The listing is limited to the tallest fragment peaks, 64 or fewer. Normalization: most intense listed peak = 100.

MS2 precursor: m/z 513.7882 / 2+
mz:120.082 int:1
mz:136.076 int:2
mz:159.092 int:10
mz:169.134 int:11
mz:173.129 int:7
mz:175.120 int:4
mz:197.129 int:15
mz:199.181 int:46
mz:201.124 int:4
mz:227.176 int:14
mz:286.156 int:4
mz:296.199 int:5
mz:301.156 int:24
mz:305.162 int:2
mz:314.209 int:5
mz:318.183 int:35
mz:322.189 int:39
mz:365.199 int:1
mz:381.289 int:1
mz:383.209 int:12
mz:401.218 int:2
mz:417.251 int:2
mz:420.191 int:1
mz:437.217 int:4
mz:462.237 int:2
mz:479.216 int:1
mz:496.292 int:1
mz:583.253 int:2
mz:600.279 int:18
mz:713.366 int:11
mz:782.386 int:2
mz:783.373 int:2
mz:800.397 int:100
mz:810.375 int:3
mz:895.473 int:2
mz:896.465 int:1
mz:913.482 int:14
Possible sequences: {"LLSLYDFR": "99%"}
PTMs: none
Calculated monoisotopic mass: 1025.5546 Da
Error: +7.1 ppm
Explained intensity: 70%
Bonds covered: 7 of 7
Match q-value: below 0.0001
Protein: GTPase Obg (obg, Q72DK0)
Position in protein: 53-60
Order not fixed by the main ion series: none
Annotation:
mz:120.082 int:1 [imm(F)]
mz:136.076 int:2 [imm(Y)]
mz:159.092 int:10 [?]
mz:169.134 int:11 [?]
mz:173.129 int:7 [int(LS-28)]
mz:175.120 int:4 [y1]
mz:197.129 int:15 [?]
mz:199.181 int:46 [a2]
mz:201.124 int:4 [int(LS)]
mz:227.176 int:14 [b2]
mz:286.156 int:4 [?]
mz:296.199 int:5 [b3-18]
mz:301.156 int:24 [?]
mz:305.162 int:2 [y2-17]
mz:314.209 int:5 [b3]
mz:318.183 int:35 [?]
mz:322.189 int:39 [y2]
mz:365.199 int:1 [?]
mz:381.289 int:1 [?]
mz:383.209 int:12 [?]
mz:401.218 int:2 [?]
mz:417.251 int:2 [?]
mz:420.191 int:1 [y3-17]
mz:437.217 int:4 [y3]
mz:462.237 int:2 [?]
mz:479.216 int:1 [int(SLYD)]
mz:496.292 int:1 [?]
mz:583.253 int:2 [y4-17]
mz:600.279 int:18 [y4]
mz:713.366 int:11 [y5]
mz:782.386 int:2 [y6-18]
mz:783.373 int:2 [y6-17]
mz:800.397 int:100 [y6]
mz:810.375 int:3 [?]
mz:895.473 int:2 [y7-18]
mz:896.465 int:1 [?]
mz:913.482 int:14 [y7]

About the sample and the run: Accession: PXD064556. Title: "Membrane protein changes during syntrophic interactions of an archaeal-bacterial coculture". Species listed for the study: Nitratidesulfovibrio vulgaris str. Hildenborough and Methanococcus maripaludis S2. The sample: material: whole cells; medium: CCMA medium, anaerobic, 37 °C; time: stationary phase. The enzyme used for digestion was trypsin. How were the spectra acquired? On Orbitrap Exploris 480, using HCD.